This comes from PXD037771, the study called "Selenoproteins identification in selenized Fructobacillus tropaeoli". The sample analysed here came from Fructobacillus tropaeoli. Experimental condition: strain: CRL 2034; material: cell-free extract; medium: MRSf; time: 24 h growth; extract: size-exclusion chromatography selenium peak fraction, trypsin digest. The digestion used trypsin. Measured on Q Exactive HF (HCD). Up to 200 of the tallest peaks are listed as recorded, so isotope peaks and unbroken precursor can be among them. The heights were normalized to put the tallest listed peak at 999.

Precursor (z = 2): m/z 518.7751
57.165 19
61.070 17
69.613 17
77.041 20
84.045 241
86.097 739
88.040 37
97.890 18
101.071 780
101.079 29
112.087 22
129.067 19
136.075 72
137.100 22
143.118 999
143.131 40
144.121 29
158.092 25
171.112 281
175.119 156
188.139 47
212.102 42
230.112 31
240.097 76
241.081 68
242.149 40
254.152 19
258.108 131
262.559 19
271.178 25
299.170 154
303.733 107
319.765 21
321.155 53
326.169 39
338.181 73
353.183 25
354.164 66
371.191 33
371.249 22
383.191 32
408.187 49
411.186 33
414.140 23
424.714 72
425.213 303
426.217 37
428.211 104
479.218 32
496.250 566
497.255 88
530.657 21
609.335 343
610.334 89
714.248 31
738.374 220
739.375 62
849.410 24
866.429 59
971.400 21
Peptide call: GLQEIASYR
Confidence: 99%
Could also be: nothing close
Modifications: none
Molecular formula: C45H73N13O15
Calculated mass: 1035.5349 Da
Mass error: +0.7 ppm
Bonds covered: 7 of 8
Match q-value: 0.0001
From protein: Small ribosomal subunit protein uS13 (rpsM, A0A3F3HFI0)
Position in protein: 81-89
Species: Fructobacillus tropaeoli
Order not fixed by the main ion series: G1-L2
Matched peaks:
175.119 → y(1)+
338.181 → y(2)+
425.213 → y(3)+
496.250 → y(4)+
609.335 → y(5)+
738.374 → y(6)+
866.429 → y(7)+
171.112 → b(2)+
299.170 → b(3)+
428.211 → b(4)+
158.092 → y(1)-NH3+
321.155 → y(2)-NH3+
408.187 → y(3)-NH3+
479.218 → y(4)-NH3+
849.410 → y(7)-NH3+
424.714 → y(7)-H2O++
411.186 → b(4)-NH3+
143.118 → a(2)+
271.178 → a(3)+
230.112 → int QE-CO
240.097 → int QE-H2O
242.149 → int LQ
258.108 → int QE
353.183 → int LQE-H2O
371.191 → int LQE
84.045 → immonium E-H2O
86.097 → immonium L/I
101.071 → immonium Q
112.087 → immonium R-NH3
136.075 → immonium Y
144.121 → a(2)+ M+1
426.217 → y(3)+ M+1
497.255 → y(4)+ M+1
610.334 → y(5)+ M+1
739.375 → y(6)+ M+1